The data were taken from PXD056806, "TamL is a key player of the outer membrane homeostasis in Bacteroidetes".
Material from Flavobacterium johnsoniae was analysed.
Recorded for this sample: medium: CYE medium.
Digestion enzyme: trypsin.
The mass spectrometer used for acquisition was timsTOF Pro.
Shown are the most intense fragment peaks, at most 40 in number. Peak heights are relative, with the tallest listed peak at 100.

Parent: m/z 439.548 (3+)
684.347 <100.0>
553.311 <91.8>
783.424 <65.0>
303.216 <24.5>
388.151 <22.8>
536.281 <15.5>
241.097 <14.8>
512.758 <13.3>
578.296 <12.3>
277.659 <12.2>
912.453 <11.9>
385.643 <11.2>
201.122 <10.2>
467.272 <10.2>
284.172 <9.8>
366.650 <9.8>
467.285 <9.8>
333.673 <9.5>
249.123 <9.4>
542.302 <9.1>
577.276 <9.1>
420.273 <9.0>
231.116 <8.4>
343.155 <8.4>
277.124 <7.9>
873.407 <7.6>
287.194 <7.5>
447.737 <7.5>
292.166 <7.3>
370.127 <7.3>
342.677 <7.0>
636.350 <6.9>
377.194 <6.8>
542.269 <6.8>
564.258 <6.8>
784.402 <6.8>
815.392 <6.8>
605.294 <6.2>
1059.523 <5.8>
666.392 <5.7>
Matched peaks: {"231.116": "int. VM", "292.166": "int. YK", "303.216": "y2", "333.673": "y5-H2O(2+)", "342.677": "y5(2+)", "388.151": "b3-NH3", "447.737": "y7-H2O(2+)", "536.281": "y4-NH3", "553.311": "y4", "684.347": "y5", "783.424": "y6", "912.453": "y7", "1059.523": "y8"}
Proposed peptide: EQFEVMSYKR, almost certain
PTMs: none
Explained intensity: 61%
Bonds covered: 6 of 9
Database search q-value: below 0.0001
Protein match: Small ribosomal subunit protein uS10 (rpsJ, A5FMY2)
Position in protein: 62-71
Species: Flavobacterium johnsoniae